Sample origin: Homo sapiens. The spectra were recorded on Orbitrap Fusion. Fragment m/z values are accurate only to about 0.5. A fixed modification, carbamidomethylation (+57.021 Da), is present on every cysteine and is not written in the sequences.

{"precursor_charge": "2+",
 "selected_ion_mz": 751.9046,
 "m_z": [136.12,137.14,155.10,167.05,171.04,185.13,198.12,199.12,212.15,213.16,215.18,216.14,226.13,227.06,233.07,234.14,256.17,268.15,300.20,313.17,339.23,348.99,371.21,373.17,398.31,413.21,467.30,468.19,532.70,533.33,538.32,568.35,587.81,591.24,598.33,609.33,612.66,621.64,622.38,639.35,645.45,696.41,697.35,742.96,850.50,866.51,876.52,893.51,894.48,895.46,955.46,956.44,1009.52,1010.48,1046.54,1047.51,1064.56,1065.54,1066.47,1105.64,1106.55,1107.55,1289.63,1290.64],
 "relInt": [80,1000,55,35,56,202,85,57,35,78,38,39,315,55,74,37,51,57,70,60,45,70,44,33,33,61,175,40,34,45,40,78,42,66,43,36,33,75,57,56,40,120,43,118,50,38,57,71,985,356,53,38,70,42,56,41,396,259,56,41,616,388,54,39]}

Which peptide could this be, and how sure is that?
EMK(+8)PDPTPLLTSR(+10) [almost certain]

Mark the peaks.
- 185.13: y1
- 373.17: y3
- 696.41: y6
- 894.48: y8
- 1009.52: y9
- 1106.55: y10
- 609.33: b5
- 167.05: y1-H2O
- 876.52: y8-H2O
- 591.24: b5-H2O
- 233.07: a2
- 742.96: precursor-H2O²⁺
- 697.35: y6+i
- 895.46: y8+i
- 1010.48: y9+i
- 1107.55: y10+i

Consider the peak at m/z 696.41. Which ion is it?
Identity of m/z 696.41: y6 - the last 6 residues (PLLTSR), charge 1+.